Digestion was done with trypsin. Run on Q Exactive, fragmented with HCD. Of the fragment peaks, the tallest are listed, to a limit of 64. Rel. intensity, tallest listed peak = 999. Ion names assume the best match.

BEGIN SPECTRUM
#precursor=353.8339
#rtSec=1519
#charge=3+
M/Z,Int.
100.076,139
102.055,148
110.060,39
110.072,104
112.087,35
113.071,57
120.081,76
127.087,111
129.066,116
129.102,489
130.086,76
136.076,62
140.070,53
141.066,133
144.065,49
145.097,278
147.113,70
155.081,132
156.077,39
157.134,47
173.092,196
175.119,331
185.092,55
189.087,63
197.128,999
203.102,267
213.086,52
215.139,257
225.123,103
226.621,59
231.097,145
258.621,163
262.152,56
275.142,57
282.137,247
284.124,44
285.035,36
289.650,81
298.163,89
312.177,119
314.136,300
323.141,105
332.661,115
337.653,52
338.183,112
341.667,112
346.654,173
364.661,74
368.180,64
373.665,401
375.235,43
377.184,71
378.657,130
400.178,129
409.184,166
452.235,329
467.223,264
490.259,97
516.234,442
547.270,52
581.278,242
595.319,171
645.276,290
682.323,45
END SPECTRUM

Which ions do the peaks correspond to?
175.12 is y1, 312.18 is y2, 516.23 is y4, 258.62 is y4(2+), 645.28 is y5, 323.14 is y5(2+), 373.67 is y6(2+), 409.18 is y7(2+), 452.24 is y4-CH4SO, 226.62 is y4-CH4SO(2+), 581.28 is y5-CH4SO, 314.14 is y5-H2O(2+), 682.32 is y6-CH4SO, 341.67 is y6-CH4SO(2+), 364.66 is y6-H2O(2+), 377.18 is y7-CH4SO(2+), 400.18 is y7-H2O(2+), 225.12 is b2-H2O, 102.06 is a1, 215.14 is a2, 110.07 is immonium H, 112.09 is immonium R-NH3

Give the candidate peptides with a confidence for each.
ELATEGM(ox)HR
Confidence: 0.99

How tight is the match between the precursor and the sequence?
The calculated m/z equals 353.8344; accordingly, the error equals -1.5 ppm.